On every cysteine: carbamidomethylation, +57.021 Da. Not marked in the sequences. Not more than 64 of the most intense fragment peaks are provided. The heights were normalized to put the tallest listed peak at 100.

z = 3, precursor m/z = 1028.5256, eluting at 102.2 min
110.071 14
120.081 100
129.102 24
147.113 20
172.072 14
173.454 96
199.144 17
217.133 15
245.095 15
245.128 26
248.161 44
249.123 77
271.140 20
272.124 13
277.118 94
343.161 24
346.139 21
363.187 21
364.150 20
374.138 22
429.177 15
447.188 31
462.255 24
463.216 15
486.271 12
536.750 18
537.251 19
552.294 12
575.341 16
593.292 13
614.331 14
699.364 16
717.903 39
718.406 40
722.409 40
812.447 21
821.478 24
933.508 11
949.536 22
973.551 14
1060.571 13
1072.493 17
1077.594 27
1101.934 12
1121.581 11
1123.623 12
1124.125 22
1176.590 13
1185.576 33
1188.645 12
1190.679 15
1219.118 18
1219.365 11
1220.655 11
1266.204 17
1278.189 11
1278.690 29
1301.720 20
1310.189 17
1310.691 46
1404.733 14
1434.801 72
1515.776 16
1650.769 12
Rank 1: FESTPM(+15.99)EPGFHLFIPFIQQVFIVDTK
Chance of being right: 99%
Also possible: none close
Elemental formula: C148H215N31O39S
Monoisotopic mass: 3082.5514 Da
Share of listed intensity explained: 67%
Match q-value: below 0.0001
Source protein: Membrane protease subunit, stomatin/prohibitin-like protein (SMUL_0240, A0AA86AKG7)
Protein positions: 82-107
Residues the ladder does not order: F1-E2, P5-E7, P8-I14, P15-F16
Peak labels: [(110.071, "immonium H"), (120.081, "immonium F"), (129.102, "y1-H2O"), (147.113, "y1"), (217.133, "int. PF-CO"), (245.095, "int. PM(+15.99)"), (245.128, "int. PF"), (248.161, "y2"), (249.123, "a2"), (277.118, "b2"), (346.139, "b3-H2O"), (363.187, "y3"), (364.150, "b3"), (374.138, "int. PM(+15.99)E"), (447.188, "b4-H2O"), (462.255, "y4"), (486.271, "int. PFIQ"), (552.294, "int. PGFHL"), (575.341, "y5"), (614.331, "int. PFIQQ"), (699.364, "int. PGFHLF"), (717.903, "y12(2+)"), (718.406, "y12(2+) iso1"), (722.409, "y6"), (821.478, "y7"), (949.536, "y8"), (1060.571, "y9-NH3"), (1077.594, "y9"), (1123.623, "y19(2+)"), (1124.125, "y19(2+) iso1"), (1190.679, "y10"), (1278.189, "y22-CH4SO(2+)"), (1278.690, "y22-CH4SO(2+) iso1"), (1310.189, "y22(2+)"), (1310.691, "y22(2+) iso1"), (1434.801, "y12")]

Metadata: The study covers Sulfurospirillum multivorans and Sulfurospirillum cavolei NBRC 109482. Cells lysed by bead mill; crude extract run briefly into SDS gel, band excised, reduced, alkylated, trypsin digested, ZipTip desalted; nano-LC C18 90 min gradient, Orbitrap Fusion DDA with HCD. Sample conditions: material: cells; extract: crude extract, short SDS gel cleanup. Digestion was done with trypsin. MS2 spectra: HCD, acquired on Orbitrap Fusion.